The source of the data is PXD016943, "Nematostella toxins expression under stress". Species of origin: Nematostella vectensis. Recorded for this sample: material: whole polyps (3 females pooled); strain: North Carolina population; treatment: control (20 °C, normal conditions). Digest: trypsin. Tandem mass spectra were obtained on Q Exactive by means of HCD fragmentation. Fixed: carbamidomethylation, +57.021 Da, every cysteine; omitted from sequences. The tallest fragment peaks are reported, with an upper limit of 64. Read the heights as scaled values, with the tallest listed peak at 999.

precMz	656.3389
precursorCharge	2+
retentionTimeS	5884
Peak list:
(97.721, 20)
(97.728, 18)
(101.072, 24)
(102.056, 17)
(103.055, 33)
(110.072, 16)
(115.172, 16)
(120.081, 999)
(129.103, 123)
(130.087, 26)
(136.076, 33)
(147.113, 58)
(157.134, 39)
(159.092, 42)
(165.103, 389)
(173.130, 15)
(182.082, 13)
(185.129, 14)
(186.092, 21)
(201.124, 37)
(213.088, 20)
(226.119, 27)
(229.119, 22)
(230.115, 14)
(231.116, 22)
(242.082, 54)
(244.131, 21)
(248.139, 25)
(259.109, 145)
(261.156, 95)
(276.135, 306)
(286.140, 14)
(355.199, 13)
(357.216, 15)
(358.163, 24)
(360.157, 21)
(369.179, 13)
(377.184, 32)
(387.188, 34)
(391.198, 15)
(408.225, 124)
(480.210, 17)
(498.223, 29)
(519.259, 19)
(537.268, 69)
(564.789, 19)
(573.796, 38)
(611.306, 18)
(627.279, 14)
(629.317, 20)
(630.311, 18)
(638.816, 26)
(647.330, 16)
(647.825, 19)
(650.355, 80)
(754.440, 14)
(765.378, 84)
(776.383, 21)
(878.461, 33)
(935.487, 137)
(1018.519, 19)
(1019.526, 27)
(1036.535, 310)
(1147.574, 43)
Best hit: FQTGLDLEFNK (very high)
Formula: C60H90N14O19 | Error: +9.6 ppm | Matched intensity: 74% | Cleavages seen: 9 of 10 | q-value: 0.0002
Ion assignments: F immonium at 120.081 | y9 at 1036.535 | b2 at 276.135 | b2-NH3 at 259.109 | y8 at 935.487 | y3 at 408.225 | y1-H2O at 129.103 | y2 at 261.156 | y6 at 765.378 | y5 at 650.355 | y4 at 537.268 | y1 at 147.113 | y10-NH3 at 1147.574 | y10-H2O++ at 573.796 | int(LD-CO) at 201.124 | int(TGLD) at 387.188 | y7 at 878.461 | b3 at 377.184 | y1-NH3 at 130.087 | a2 at 248.139 | Q immonium at 101.072 | int(DLE) at 358.163 | int(LD) at 229.119 | y2-NH3 at 244.131 | b3-NH3 at 360.157 | prec-NH3++ at 647.825 | y4-H2O at 519.259 | y9-H2O at 1018.519 | E immonium at 102.056 | prec-H2O++ at 647.330 | y3-NH3 at 391.198 | int(QT) at 230.115 | int(GLD) at 286.140